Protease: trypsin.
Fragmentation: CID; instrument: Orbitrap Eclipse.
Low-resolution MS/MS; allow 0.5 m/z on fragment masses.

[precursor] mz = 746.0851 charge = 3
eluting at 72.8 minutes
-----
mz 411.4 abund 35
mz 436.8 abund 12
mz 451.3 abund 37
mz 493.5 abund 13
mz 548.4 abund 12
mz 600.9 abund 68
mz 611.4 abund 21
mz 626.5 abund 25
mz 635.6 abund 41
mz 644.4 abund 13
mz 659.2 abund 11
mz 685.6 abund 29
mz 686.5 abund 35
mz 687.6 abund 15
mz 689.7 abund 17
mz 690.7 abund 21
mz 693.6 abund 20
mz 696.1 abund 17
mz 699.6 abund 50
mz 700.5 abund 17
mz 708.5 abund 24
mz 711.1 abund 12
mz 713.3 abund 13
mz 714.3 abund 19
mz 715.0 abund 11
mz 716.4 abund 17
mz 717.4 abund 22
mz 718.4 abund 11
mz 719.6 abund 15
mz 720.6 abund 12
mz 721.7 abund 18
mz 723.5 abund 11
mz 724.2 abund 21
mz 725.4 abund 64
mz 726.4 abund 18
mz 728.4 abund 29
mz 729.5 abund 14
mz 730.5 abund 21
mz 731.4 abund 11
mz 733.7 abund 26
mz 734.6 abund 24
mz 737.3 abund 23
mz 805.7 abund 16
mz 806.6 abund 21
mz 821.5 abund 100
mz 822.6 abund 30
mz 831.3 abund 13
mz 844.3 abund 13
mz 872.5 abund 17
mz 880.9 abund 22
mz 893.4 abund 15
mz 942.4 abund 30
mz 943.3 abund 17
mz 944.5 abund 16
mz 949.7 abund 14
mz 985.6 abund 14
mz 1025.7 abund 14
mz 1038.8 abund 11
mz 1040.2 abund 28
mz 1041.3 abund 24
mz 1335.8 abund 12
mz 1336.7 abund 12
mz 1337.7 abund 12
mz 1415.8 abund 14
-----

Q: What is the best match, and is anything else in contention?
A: (tmtpro)-NPAVWLNTSQPLC(cam)K(tmtpro) 0.99

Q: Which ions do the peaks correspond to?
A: 411.4 [y4 2+], 451.3 [y1], 600.9 [b8 2+], 611.4 [y2], 626.5 [y8 2+], 635.6 [b9-H2O 2+], 644.4 [b9 2+], 686.5 [b4], 687.6 [b4 isotope], 699.6 [b10-H2O 2+], 708.5 [b10 2+], 821.5 [y4], 822.6 [y4 isotope], 872.5 [b5], 949.7 [y5], 985.6 [b6], 1415.8 [b10]

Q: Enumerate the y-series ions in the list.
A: y1, y2, y4, y5 and y8.

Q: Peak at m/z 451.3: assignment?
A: m/z 451.3 is assigned as y1, that is, the last residue (K), charge 1+.